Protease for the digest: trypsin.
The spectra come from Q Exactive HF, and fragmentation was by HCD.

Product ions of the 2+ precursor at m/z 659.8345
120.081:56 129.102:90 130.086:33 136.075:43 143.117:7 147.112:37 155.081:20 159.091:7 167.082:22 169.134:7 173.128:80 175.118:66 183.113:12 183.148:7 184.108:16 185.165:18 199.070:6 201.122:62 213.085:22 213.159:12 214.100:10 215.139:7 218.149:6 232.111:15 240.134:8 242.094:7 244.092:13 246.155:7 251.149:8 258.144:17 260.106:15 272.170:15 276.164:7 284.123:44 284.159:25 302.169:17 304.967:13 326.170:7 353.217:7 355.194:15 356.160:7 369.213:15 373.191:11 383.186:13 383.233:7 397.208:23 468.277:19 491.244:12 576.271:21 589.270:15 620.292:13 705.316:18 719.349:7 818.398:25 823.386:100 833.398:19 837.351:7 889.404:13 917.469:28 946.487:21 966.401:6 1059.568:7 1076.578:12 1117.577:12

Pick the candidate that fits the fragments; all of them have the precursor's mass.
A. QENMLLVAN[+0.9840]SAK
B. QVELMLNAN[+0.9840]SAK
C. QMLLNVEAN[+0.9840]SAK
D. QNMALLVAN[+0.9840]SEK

C, namely QMLLNVEAN[+0.9840]SAK.

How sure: high
Explained peaks: 147.11: y1, 218.15: y2, 491.24: y5, 620.29: y6, 719.35: y7, 833.40: y8, 946.49: y9, 1059.57: y10, 260.11: b2, 373.19: b3, 129.10: y1-H2O, 130.09: y1-NH3, 201.12: y2-NH3, 242.09: b2-H2O, 356.16: b3-NH3, 232.11: a2